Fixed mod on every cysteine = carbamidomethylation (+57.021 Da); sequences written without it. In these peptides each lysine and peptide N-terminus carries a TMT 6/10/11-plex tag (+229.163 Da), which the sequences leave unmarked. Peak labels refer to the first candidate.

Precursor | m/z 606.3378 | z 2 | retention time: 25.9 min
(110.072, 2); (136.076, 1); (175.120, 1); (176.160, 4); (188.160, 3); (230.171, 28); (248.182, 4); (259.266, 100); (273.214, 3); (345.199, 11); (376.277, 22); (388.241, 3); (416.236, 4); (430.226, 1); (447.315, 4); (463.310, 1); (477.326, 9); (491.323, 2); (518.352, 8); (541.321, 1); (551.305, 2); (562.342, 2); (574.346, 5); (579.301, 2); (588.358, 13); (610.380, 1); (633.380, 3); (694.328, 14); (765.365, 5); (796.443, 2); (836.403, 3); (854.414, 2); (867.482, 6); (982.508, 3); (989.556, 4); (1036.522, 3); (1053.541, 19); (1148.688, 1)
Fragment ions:
ion	m/z
y1 +K	376.277
y2 +A	447.315
y3 +A	518.352
y4 +D	633.380
y5 +Y	796.443
y6 +A	867.482
b1 +N[Deamidated]	345.199
b2 +A	416.236
b3 +Y	579.301
b4 +D	694.328
b5 +A	765.365
b6 +A	836.403
a2	388.241
a3	551.305
imm. Y	136.076
intact tag	230.171
Possible peptides:
- N[Deamidated]AYDAAK (confident)
Mods: deamidation on N1
Precursor error: +0.9 ppm
Intensity explained: 39%
Cleavages seen: 6 of 6
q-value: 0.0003
Source protein: Purine nucleoside phosphorylase DeoD-type (deoD, O34925)
Neutral mass: 1210.661 Da
Stretches of unproven order: none

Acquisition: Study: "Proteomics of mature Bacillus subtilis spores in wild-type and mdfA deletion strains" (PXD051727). Sample from Bacillus subtilis PY79. The digesting enzyme was trypsin. Acquisition was done on Orbitrap Fusion.